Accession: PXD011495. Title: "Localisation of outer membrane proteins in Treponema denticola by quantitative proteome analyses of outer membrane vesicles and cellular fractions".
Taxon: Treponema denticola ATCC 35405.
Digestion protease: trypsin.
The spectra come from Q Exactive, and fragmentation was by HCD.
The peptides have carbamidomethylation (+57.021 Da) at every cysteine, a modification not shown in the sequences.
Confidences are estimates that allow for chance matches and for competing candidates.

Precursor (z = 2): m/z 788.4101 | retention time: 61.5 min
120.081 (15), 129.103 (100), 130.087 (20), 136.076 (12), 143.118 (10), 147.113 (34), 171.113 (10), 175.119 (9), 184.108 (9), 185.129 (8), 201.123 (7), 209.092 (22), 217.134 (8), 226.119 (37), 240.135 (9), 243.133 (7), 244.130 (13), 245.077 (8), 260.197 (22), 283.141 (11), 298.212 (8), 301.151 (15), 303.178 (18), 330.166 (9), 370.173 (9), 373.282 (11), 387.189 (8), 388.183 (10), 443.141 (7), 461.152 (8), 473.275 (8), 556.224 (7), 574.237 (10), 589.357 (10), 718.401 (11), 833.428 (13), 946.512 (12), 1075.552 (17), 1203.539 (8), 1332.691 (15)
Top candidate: DKGSIEIDESEILK (0.99)
Calculated mass: 1574.8039 Da
Error: +1.1 ppm
Share of listed intensity explained: 71%
Backbone bonds with an ion: 11 of 13
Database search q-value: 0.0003
Protein match: Cysteine--tRNA ligase (cysS, Q73RJ6)
Residues: 436-449
Observed mass: 1574.806 Da
Assignments: {"y1": 147.113, "y2": 260.197, "y3": 373.282, "y5": 589.357, "y6": 718.401, "y7": 833.428, "y8": 946.512, "y9": 1075.552, "y12": 1332.691, "b2": 244.130, "b3": 301.151, "b4": 388.183, "b11": 1203.539, "y1-18": 129.103, "y1-17": 130.087, "b2-18": 226.119, "b3-18": 283.141, "b4-18": 370.173, "int(SI)": 201.123, "int(IE)": 243.133, "int(DE)": 245.077, "int(SIE)": 330.166, "int(GSIE)": 387.189, "int(DESE)": 461.152}